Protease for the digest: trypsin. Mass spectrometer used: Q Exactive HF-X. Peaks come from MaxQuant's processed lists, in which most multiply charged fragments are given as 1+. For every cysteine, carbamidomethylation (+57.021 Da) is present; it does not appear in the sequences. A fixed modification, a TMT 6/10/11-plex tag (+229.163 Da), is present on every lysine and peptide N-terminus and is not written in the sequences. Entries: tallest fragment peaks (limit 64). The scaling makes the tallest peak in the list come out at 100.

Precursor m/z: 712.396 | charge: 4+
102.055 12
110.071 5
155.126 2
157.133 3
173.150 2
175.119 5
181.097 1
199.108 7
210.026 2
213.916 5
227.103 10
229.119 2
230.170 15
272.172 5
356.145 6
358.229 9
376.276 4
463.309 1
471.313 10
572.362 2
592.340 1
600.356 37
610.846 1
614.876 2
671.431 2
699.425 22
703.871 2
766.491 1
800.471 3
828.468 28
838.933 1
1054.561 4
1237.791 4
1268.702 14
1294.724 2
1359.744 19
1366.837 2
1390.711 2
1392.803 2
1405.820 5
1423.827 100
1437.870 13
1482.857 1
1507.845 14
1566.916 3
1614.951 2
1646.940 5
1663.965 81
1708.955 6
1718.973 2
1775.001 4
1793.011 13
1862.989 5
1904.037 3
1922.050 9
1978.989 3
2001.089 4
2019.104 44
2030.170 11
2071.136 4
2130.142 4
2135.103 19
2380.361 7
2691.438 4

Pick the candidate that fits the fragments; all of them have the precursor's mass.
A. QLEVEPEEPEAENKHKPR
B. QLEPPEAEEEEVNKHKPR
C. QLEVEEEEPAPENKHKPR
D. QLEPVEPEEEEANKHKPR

QLEVEPEEPEAENKHKPR, option A.

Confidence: very high
Peaks accounted for: y10 = 1663.97; y13 = 2019.10; b3 = 600.36; b5 = 828.47; b4 = 699.43; cleaved tag = 230.17; y11 = 1793.01; y8 = 1437.87; imm. E = 102.06; int. EP = 227.10; b2 = 471.31; y12 = 1922.05; b1 = 358.23; int. EP-CO = 199.11; int. EPE = 356.15; y10-NH3 = 1646.94; imm. H = 110.07; y1 = 175.12; y2 = 272.17; y11-H2O = 1775.00; y14-H2O = 2130.14; y6 = 1237.79; b7 = 1054.56; y13-H2O = 2001.09; y9 = 1566.92; a5 = 800.47; y12-H2O = 1904.04; a3 = 572.36; a4 = 671.43; y7 = 1366.84; int. EV = 229.12; y4 = 766.49